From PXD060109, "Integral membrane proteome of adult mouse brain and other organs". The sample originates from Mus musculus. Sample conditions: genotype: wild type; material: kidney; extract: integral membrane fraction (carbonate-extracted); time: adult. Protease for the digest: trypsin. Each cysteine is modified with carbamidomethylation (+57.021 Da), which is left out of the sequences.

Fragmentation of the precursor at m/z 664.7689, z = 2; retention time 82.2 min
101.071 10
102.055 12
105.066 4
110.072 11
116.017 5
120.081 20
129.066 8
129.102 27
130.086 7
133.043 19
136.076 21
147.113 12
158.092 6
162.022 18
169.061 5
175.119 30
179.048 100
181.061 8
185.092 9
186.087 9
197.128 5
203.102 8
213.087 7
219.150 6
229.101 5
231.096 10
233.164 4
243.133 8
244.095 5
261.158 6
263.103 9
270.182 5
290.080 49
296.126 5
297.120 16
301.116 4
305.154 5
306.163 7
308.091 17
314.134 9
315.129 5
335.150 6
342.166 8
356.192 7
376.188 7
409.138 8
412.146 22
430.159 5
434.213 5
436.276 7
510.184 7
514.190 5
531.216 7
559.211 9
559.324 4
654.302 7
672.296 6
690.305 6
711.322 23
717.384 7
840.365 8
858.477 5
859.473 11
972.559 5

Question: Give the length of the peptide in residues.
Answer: The peptide has 11 residues.

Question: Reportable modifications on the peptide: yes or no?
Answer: No, there is none to report.

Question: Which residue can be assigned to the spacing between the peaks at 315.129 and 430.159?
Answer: The gap is 115.030, which matches aspartate (D), residue mass 115.027.

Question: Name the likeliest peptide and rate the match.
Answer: EGQDFLETTEC [very high]

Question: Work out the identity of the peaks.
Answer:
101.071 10 imm Q
102.055 12 a1
105.066 4 none
110.072 11 none
116.017 5 none
120.081 20 imm F
129.066 8 none
129.102 27 none
130.086 7 none
133.043 19 imm C(cam)
136.076 21 none
147.113 12 none
158.092 6 none
162.022 18 none
169.061 5 b2-H2O
175.119 30 none
179.048 100 y1
181.061 8 none
185.092 9 none
186.087 9 none
197.128 5 none
203.102 8 none
213.087 7 none
219.150 6 none
229.101 5 none
231.096 10 none
233.164 4 none
243.133 8 none
244.095 5 none
261.158 6 none
263.103 9 none
270.182 5 none
290.080 49 y2-H2O
296.126 5 none
297.120 16 b3-H2O
301.116 4 int. GQD
305.154 5 none
306.163 7 none
308.091 17 y2
314.134 9 none
315.129 5 b3
335.150 6 none
342.166 8 none
356.192 7 none
376.188 7 int. DFL
409.138 8 y3
412.146 22 b4-H2O
430.159 5 b4
434.213 5 none
436.276 7 none
510.184 7 y4
514.190 5 none
531.216 7 none
559.211 9 b5-H2O
559.324 4 none
654.302 7 none
672.296 6 b6-H2O
690.305 6 b6
711.322 23 none
717.384 7 none
840.365 8 none
858.477 5 none
859.473 11 none
972.559 5 none

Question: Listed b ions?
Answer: b3, b4 and b6.

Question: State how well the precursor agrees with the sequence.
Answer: Expected m/z 664.7692; deviation -0.4 ppm.